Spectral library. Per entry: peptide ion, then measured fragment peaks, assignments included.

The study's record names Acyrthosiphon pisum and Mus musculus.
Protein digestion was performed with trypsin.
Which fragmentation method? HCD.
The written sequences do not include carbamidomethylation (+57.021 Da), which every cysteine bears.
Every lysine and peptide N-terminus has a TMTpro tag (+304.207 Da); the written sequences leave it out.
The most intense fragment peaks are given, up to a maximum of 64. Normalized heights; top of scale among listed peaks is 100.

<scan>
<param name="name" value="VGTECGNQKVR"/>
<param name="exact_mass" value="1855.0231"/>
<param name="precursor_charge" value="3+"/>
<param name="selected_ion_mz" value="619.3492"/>
<msms>
<ion moz="1574.797" int="11"/>
<ion moz="1573.790" int="2"/>
<ion moz="1561.749" int="2"/>
<ion moz="1547.793" int="30"/>
<ion moz="1545.799" int="52"/>
<ion moz="1543.787" int="5"/>
<ion moz="1541.781" int="7"/>
<ion moz="1539.786" int="3"/>
<ion moz="1533.758" int="13"/>
<ion moz="1528.773" int="8"/>
<ion moz="1527.785" int="3"/>
<ion moz="1471.751" int="6"/>
<ion moz="1452.755" int="12" label="y10+"/>
<ion moz="1297.641" int="6"/>
<ion moz="1294.692" int="3" label="y8+"/>
<ion moz="1165.646" int="4" label="y7+"/>
<ion moz="1082.647" int="4"/>
<ion moz="1081.649" int="3"/>
<ion moz="1022.490" int="2" label="b7+"/>
<ion moz="1010.524" int="2"/>
<ion moz="1005.610" int="3" label="y6+"/>
<ion moz="908.444" int="3" label="b6+"/>
<ion moz="865.460" int="6"/>
<ion moz="850.960" int="100"/>
<ion moz="850.909" int="3"/>
<ion moz="850.457" int="16"/>
<ion moz="849.956" int="13"/>
<ion moz="847.950" int="23"/>
<ion moz="842.450" int="14"/>
<ion moz="841.953" int="5"/>
<ion moz="841.450" int="3"/>
<ion moz="839.437" int="3"/>
<ion moz="813.939" int="8"/>
<ion moz="791.928" int="3" label="b9++"/>
<ion moz="776.411" int="4"/>
<ion moz="736.338" int="2"/>
<ion moz="726.880" int="10" label="y10++"/>
<ion moz="691.395" int="8" label="b4+"/>
<ion moz="662.324" int="3"/>
<ion moz="613.673" int="3" label="prec-NH3+++"/>
<ion moz="583.325" int="5" label="y7++"/>
<ion moz="562.352" int="4" label="b3+"/>
<ion moz="561.264" int="3"/>
<ion moz="461.304" int="3" label="b2+"/>
<ion moz="451.320" int="9"/>
<ion moz="404.283" int="10" label="b1+"/>
<ion moz="388.288" int="7"/>
<ion moz="376.288" int="4" label="a1+"/>
<ion moz="305.215" int="10" label="cleaved tag"/>
<ion moz="230.170" int="12"/>
<ion moz="221.172" int="3"/>
<ion moz="210.025" int="19"/>
<ion moz="184.073" int="8"/>
<ion moz="178.053" int="18"/>
<ion moz="175.119" int="22" label="y1+"/>
<ion moz="173.149" int="2"/>
<ion moz="160.043" int="4"/>
<ion moz="158.092" int="3" label="y1-NH3+"/>
<ion moz="150.099" int="3"/>
<ion moz="136.076" int="7"/>
<ion moz="120.081" int="3"/>
<ion moz="114.128" int="2"/>
<ion moz="112.087" int="3" label="Imm-R-NH3"/>
<ion moz="110.071" int="14"/>
</msms>
</scan>
Match probability: 99%

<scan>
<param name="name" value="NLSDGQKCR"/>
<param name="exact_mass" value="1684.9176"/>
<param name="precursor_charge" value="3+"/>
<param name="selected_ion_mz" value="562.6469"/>
<msms>
<ion moz="1404.686" int="8"/>
<ion moz="1403.680" int="7"/>
<ion moz="1401.676" int="12"/>
<ion moz="1399.673" int="10"/>
<ion moz="1391.649" int="6"/>
<ion moz="1375.688" int="48"/>
<ion moz="1373.679" int="55"/>
<ion moz="1371.679" int="39"/>
<ion moz="1369.672" int="8"/>
<ion moz="1363.653" int="26"/>
<ion moz="1358.660" int="8"/>
<ion moz="1356.656" int="11"/>
<ion moz="1354.656" int="9"/>
<ion moz="1346.628" int="6"/>
<ion moz="1301.643" int="7"/>
<ion moz="1300.642" int="6"/>
<ion moz="1299.638" int="5"/>
<ion moz="1267.678" int="5" label="y8+"/>
<ion moz="1154.592" int="9" label="y7+"/>
<ion moz="952.531" int="8" label="y5+"/>
<ion moz="920.471" int="7"/>
<ion moz="919.478" int="6" label="b6+"/>
<ion moz="841.454" int="6"/>
<ion moz="796.408" int="25"/>
<ion moz="795.408" int="14"/>
<ion moz="791.392" int="9"/>
<ion moz="780.407" int="13"/>
<ion moz="779.402" int="13"/>
<ion moz="765.906" int="100"/>
<ion moz="765.405" int="96"/>
<ion moz="764.904" int="60"/>
<ion moz="762.898" int="34"/>
<ion moz="756.893" int="16"/>
<ion moz="756.395" int="12"/>
<ion moz="750.430" int="5" label="y3-NH3+"/>
<ion moz="734.400" int="34" label="b4+"/>
<ion moz="728.883" int="8"/>
<ion moz="691.362" int="5"/>
<ion moz="664.379" int="5"/>
<ion moz="619.373" int="7" label="b3+"/>
<ion moz="544.866" int="8"/>
<ion moz="532.342" int="9" label="b2+"/>
<ion moz="526.856" int="13"/>
<ion moz="498.267" int="5"/>
<ion moz="476.770" int="51" label="y5++"/>
<ion moz="451.320" int="6"/>
<ion moz="451.267" int="6"/>
<ion moz="419.257" int="18" label="b1+"/>
<ion moz="388.288" int="10"/>
<ion moz="359.204" int="4"/>
<ion moz="318.123" int="5" label="y2-NH3+"/>
<ion moz="305.214" int="13" label="cleaved tag"/>
<ion moz="272.172" int="8"/>
<ion moz="230.170" int="19"/>
<ion moz="210.026" int="6"/>
<ion moz="198.087" int="7"/>
<ion moz="178.053" int="9"/>
<ion moz="175.119" int="30" label="y1+"/>
<ion moz="158.092" int="5" label="y1-NH3+"/>
<ion moz="141.066" int="7"/>
<ion moz="136.076" int="15"/>
<ion moz="113.071" int="10"/>
<ion moz="112.087" int="6" label="Imm-R-NH3"/>
<ion moz="110.071" int="26"/>
</msms>
</scan>
Match probability: 99%

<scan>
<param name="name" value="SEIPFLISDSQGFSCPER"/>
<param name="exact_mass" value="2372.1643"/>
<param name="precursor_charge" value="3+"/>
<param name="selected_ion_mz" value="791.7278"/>
<msms>
<ion moz="1495.684" int="3" label="y13+"/>
<ion moz="1425.670" int="6"/>
<ion moz="1424.669" int="2"/>
<ion moz="1382.600" int="12" label="y12+"/>
<ion moz="1364.593" int="2" label="y12-H2O+"/>
<ion moz="1269.517" int="35" label="y11+"/>
<ion moz="1251.507" int="5" label="y11-H2O+"/>
<ion moz="1182.486" int="13" label="y10+"/>
<ion moz="1165.461" int="2" label="y10-NH3+"/>
<ion moz="1164.477" int="2" label="y10-H2O+"/>
<ion moz="1104.664" int="5" label="b7+"/>
<ion moz="1067.458" int="25" label="y9+"/>
<ion moz="1050.435" int="2" label="y9-NH3+"/>
<ion moz="1049.448" int="2" label="y9-H2O+"/>
<ion moz="991.579" int="30" label="b6+"/>
<ion moz="990.577" int="2"/>
<ion moz="980.426" int="10" label="y8+"/>
<ion moz="963.584" int="5" label="a6+"/>
<ion moz="963.400" int="4" label="y8-NH3+"/>
<ion moz="878.494" int="68" label="b5+"/>
<ion moz="877.493" int="4"/>
<ion moz="852.367" int="37" label="y7+"/>
<ion moz="850.500" int="9" label="a5+"/>
<ion moz="804.479" int="2"/>
<ion moz="795.346" int="10" label="y6+"/>
<ion moz="777.918" int="3"/>
<ion moz="741.391" int="2"/>
<ion moz="731.426" int="4" label="b4+"/>
<ion moz="691.395" int="2"/>
<ion moz="648.277" int="17" label="y5+"/>
<ion moz="634.373" int="100" label="b3+"/>
<ion moz="633.371" int="5"/>
<ion moz="616.363" int="2" label="b3-H2O+"/>
<ion moz="606.379" int="10" label="a3+"/>
<ion moz="561.245" int="10" label="y4+"/>
<ion moz="544.219" int="2" label="y4-NH3+"/>
<ion moz="521.289" int="29" label="b2+"/>
<ion moz="520.286" int="2"/>
<ion moz="496.293" int="4"/>
<ion moz="493.294" int="3" label="a2+"/>
<ion moz="475.179" int="2"/>
<ion moz="451.320" int="4"/>
<ion moz="439.751" int="4"/>
<ion moz="401.215" int="15" label="y3+"/>
<ion moz="392.247" int="3" label="b1+"/>
<ion moz="384.188" int="9" label="y3-NH3+"/>
<ion moz="366.217" int="17"/>
<ion moz="358.213" int="7" label="int(IPF)"/>
<ion moz="317.690" int="2"/>
<ion moz="305.214" int="3" label="cleaved tag"/>
<ion moz="245.129" int="10" label="int(PF)"/>
<ion moz="230.170" int="3"/>
<ion moz="227.175" int="2" label="int(LI)"/>
<ion moz="227.103" int="3" label="int(PE)"/>
<ion moz="217.134" int="9" label="int(PF-CO)"/>
<ion moz="216.098" int="3" label="int(SQ)"/>
<ion moz="203.066" int="3" label="int(SD)"/>
<ion moz="201.123" int="2" label="int(IS)"/>
<ion moz="200.139" int="3"/>
<ion moz="199.181" int="3" label="int(LI-CO)"/>
<ion moz="175.119" int="14" label="y1+"/>
<ion moz="136.076" int="3"/>
<ion moz="120.081" int="7" label="Imm-F"/>
<ion moz="110.071" int="5"/>
</msms>
</scan>
Match probability: 99%

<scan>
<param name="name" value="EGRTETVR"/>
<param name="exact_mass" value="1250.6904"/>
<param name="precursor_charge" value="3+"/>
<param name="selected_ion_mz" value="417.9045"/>
<msms>
<ion moz="930.463" int="7"/>
<ion moz="919.460" int="8"/>
<ion moz="891.465" int="7"/>
<ion moz="820.391" int="5"/>
<ion moz="801.421" int="16" label="y7-NH3+"/>
<ion moz="723.380" int="4"/>
<ion moz="721.367" int="9"/>
<ion moz="679.372" int="28"/>
<ion moz="678.371" int="24"/>
<ion moz="677.370" int="4"/>
<ion moz="674.359" int="8"/>
<ion moz="657.369" int="11"/>
<ion moz="635.368" int="19"/>
<ion moz="630.352" int="5" label="b3-NH3+"/>
<ion moz="608.282" int="38"/>
<ion moz="605.325" int="16" label="y5+"/>
<ion moz="569.292" int="16"/>
<ion moz="562.316" int="8"/>
<ion moz="561.286" int="16"/>
<ion moz="547.290" int="100"/>
<ion moz="545.785" int="12"/>
<ion moz="544.284" int="65"/>
<ion moz="538.776" int="29"/>
<ion moz="537.244" int="14"/>
<ion moz="525.775" int="11"/>
<ion moz="525.306" int="5"/>
<ion moz="525.276" int="5"/>
<ion moz="517.260" int="5"/>
<ion moz="504.279" int="10" label="y4+"/>
<ion moz="489.762" int="12" label="b6++"/>
<ion moz="475.765" int="5"/>
<ion moz="473.246" int="13"/>
<ion moz="451.320" int="5"/>
<ion moz="439.238" int="6" label="b5++"/>
<ion moz="434.257" int="15" label="b1+"/>
<ion moz="411.901" int="5" label="prec-H2O+++"/>
<ion moz="409.728" int="21" label="y7++"/>
<ion moz="403.228" int="5"/>
<ion moz="402.246" int="5"/>
<ion moz="395.229" int="4"/>
<ion moz="375.235" int="13" label="y3+"/>
<ion moz="324.193" int="5" label="b3++"/>
<ion moz="305.214" int="11" label="cleaved tag"/>
<ion moz="274.188" int="5" label="y2+"/>
<ion moz="227.176" int="13"/>
<ion moz="210.025" int="10"/>
<ion moz="207.049" int="10"/>
<ion moz="205.053" int="25"/>
<ion moz="201.123" int="5"/>
<ion moz="199.181" int="39"/>
<ion moz="189.038" int="11"/>
<ion moz="187.042" int="22"/>
<ion moz="180.049" int="13"/>
<ion moz="178.053" int="35"/>
<ion moz="175.119" int="65" label="y1+"/>
<ion moz="175.084" int="5"/>
<ion moz="173.129" int="24"/>
<ion moz="160.043" int="6"/>
<ion moz="158.092" int="14" label="y1-NH3+"/>
<ion moz="147.089" int="5"/>
<ion moz="116.071" int="7"/>
<ion moz="115.087" int="8"/>
<ion moz="112.087" int="10" label="Imm-R-NH3"/>
<ion moz="110.071" int="5"/>
</msms>
</scan>
Match probability: 99%

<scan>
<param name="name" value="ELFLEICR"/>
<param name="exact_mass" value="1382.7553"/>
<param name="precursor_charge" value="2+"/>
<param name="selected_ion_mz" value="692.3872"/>
<msms>
<ion moz="1257.644" int="8"/>
<ion moz="1250.619" int="2"/>
<ion moz="1228.646" int="100"/>
<ion moz="1227.641" int="3"/>
<ion moz="1222.626" int="19"/>
<ion moz="1211.620" int="18"/>
<ion moz="1210.631" int="2"/>
<ion moz="1205.600" int="2"/>
<ion moz="1154.599" int="7"/>
<ion moz="1137.647" int="2"/>
<ion moz="1136.575" int="2"/>
<ion moz="1079.555" int="2"/>
<ion moz="1049.620" int="3" label="b6+"/>
<ion moz="950.512" int="13" label="y7+"/>
<ion moz="936.535" int="15" label="b5+"/>
<ion moz="908.543" int="2" label="a5+"/>
<ion moz="894.504" int="2"/>
<ion moz="837.428" int="5" label="y6+"/>
<ion moz="807.493" int="8" label="b4+"/>
<ion moz="781.420" int="2"/>
<ion moz="694.409" int="13" label="b3+"/>
<ion moz="690.360" int="3" label="y5+"/>
<ion moz="666.414" int="2" label="a3+"/>
<ion moz="652.378" int="1"/>
<ion moz="646.880" int="2"/>
<ion moz="577.276" int="2" label="y4+"/>
<ion moz="547.341" int="6" label="b2+"/>
<ion moz="539.293" int="1"/>
<ion moz="538.351" int="1"/>
<ion moz="503.286" int="2" label="int(LFLE)"/>
<ion moz="451.320" int="2"/>
<ion moz="448.233" int="10" label="y3+"/>
<ion moz="434.257" int="8" label="b1+"/>
<ion moz="431.207" int="3" label="y3-NH3+"/>
<ion moz="406.262" int="1" label="a1+"/>
<ion moz="390.202" int="2" label="int(FLE)"/>
<ion moz="335.149" int="2" label="y2+"/>
<ion moz="318.123" int="7" label="y2-NH3+"/>
<ion moz="308.139" int="1"/>
<ion moz="305.214" int="2" label="cleaved tag"/>
<ion moz="275.117" int="1"/>
<ion moz="274.122" int="1"/>
<ion moz="261.160" int="2"/>
<ion moz="243.134" int="2"/>
<ion moz="230.170" int="4"/>
<ion moz="175.119" int="12" label="y1+"/>
<ion moz="173.149" int="1"/>
<ion moz="158.092" int="2" label="y1-NH3+"/>
<ion moz="136.629" int="3"/>
<ion moz="136.518" int="4"/>
<ion moz="136.076" int="2"/>
<ion moz="120.081" int="4" label="Imm-F"/>
<ion moz="116.071" int="1"/>
<ion moz="112.087" int="2" label="Imm-R-NH3"/>
<ion moz="110.071" int="3"/>
</msms>
</scan>
Match probability: 99%